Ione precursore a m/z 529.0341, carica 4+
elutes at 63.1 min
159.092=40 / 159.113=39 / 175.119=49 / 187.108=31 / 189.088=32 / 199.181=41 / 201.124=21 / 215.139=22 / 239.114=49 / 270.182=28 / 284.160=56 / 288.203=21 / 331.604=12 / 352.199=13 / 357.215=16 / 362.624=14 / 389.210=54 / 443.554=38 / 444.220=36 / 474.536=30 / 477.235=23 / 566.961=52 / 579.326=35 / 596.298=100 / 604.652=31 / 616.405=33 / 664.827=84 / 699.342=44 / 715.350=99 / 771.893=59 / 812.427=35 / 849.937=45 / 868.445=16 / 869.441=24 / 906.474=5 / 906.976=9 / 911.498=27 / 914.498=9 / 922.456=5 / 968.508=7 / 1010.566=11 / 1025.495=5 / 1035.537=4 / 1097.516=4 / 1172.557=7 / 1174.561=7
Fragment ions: 175.119 is y1, 189.088 is b2, 215.139 is TL internal, 239.114 is TH internal, 270.182 is LGV internal, 284.160 is b3-H2O, 352.199 is LTH internal, 389.210 is y7++, 443.554 is y12+++, 477.235 is y13+++, 566.961 is y16+++, 596.298 is y11++, 604.652 is y17+++, 664.827 is y12++, 715.350 is y13++, 771.893 is y14++, 812.427 is y15-H2O++, 849.937 is y16++, 906.474 is y17++, 906.976 is y17++ 13C, 1174.561 is y11-NH3
First choice: STLLGVLTHGELDNGRGFAR (prob. 90%)
Theoretical neutral mass: 2112.1076 Da
Precursor error: -0.1 ppm
Intensity explained: 63%
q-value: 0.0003
Species: Mus musculus
Measured neutral mass: 2112.107 Da
Order taken from the database: S1-T2, G5-V6, G10-D13, N14-A19

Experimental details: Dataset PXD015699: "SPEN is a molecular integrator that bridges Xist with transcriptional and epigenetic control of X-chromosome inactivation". Biological source: Mus musculus. Protein digestion was performed with trypsin. Fragmentation was carried out by HCD, with Q Exactive HF-X as the instrument.